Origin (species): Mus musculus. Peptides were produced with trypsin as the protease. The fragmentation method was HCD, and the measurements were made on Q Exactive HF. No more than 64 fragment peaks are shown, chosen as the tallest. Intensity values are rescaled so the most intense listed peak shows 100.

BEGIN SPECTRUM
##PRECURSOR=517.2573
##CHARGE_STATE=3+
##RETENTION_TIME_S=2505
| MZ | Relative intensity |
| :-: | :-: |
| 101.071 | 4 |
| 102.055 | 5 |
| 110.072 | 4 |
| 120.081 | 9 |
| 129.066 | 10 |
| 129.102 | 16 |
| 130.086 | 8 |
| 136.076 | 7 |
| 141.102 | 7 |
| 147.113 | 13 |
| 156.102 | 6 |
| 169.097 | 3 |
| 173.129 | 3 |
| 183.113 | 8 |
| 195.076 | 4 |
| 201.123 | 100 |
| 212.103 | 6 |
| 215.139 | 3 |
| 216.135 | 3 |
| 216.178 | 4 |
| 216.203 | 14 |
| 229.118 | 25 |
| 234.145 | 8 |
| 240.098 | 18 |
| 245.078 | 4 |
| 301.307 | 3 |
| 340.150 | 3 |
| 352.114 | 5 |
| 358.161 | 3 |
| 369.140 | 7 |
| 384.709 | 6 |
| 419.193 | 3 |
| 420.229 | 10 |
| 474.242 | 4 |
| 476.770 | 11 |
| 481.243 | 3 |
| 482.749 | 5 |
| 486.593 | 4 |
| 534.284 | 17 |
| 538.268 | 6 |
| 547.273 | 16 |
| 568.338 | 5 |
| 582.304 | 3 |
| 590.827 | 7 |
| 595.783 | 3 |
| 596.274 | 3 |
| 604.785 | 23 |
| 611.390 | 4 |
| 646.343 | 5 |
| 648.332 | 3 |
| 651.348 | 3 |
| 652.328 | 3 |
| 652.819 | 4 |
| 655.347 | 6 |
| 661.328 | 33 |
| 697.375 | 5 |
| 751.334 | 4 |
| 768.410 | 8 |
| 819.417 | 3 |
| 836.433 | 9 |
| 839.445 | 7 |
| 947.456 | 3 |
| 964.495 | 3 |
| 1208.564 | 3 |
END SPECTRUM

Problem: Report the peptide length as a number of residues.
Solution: The peptide is 13 residues long.

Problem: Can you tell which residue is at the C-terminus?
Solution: Lysine, i.e. K.

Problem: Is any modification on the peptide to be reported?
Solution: No modification to report.

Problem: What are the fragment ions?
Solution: 147.113 y1, 234.145 y2, 836.433 y7, 964.495 y8, 482.749 y8²⁺, 547.273 y9²⁺, 1208.564 y10, 604.785 y10²⁺, 661.328 y11²⁺, 229.118 b2, 129.102 y1-H2O, 130.086 y1-NH3, 216.135 y2-H2O, 819.417 y7-NH3, 474.242 y8-NH3²⁺, 538.268 y9-H2O²⁺, 595.783 y10-H2O²⁺, 596.274 y10-NH3²⁺, 652.328 y11-H2O²⁺, 652.819 y11-NH3²⁺, 201.123 a2, 245.078 int. DE, 340.150 int. IDE-H2O, 358.161 int. IDE, 101.071 immonium Q, 102.055 immonium E, 120.081 immonium F

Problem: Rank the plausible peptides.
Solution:
1) DIIDEQGQRNFSK: secure, 99%

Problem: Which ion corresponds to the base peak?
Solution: The signal at m/z 201.123 is annotated a2: the first 2 residues (DI), charge 1+, minus CO.